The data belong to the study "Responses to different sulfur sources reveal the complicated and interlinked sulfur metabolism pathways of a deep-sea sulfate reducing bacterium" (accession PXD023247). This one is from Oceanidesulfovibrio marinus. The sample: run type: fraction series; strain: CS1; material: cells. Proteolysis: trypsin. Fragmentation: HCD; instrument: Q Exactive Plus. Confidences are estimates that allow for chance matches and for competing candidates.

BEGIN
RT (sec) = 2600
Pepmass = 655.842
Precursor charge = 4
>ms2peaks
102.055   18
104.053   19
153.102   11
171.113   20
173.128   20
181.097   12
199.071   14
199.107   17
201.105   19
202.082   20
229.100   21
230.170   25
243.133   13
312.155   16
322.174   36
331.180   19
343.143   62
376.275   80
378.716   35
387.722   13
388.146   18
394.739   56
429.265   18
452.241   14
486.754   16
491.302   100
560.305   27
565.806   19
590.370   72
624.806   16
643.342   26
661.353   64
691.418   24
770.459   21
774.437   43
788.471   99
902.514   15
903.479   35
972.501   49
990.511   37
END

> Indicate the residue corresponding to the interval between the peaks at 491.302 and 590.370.
The spacing of 99.068 matches valine (V), whose residue mass is 99.068.

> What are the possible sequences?
[+229.1629]-AQMTLESINSADPMNPTVDK[+229.1629]
Match confidence: 99%

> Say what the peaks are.
imm E (102.06), imm M (104.05), int(PT-CO) (171.11), int(PT-H2O) (181.10), int(PT) (199.11), int(PM-CO) (201.11), int(NS) (202.08), int(PM) (229.10), tag ion (230.17), int(LE) (243.13), int(PMN) (343.14), y1 (376.28), int(NSAD) (388.15), y5^2 (394.74), b2 (429.27), y2 (491.30), b3 (560.31), y8^2 (565.81), y3 (590.37), b4-H2O (643.34), b4 (661.35), y4 (691.42), y5-H2O (770.46), b5 (774.44), y5 (788.47), y6 (902.51), b6 (903.48), b7-H2O (972.50), b7 (990.51)

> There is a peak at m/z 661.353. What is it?
m/z 661.353 corresponds to b4, i.e. the first 4 residues (AQMT), charge 1+.

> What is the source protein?
Sugar ABC transporter substrate-binding protein (E8L03_11650, A0ABX6NKW4), residues 350 to 369; it is shared, with other genes numbering 1.

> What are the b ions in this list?
b2, b3, b4, b5, b6 and b7.

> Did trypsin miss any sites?
None present.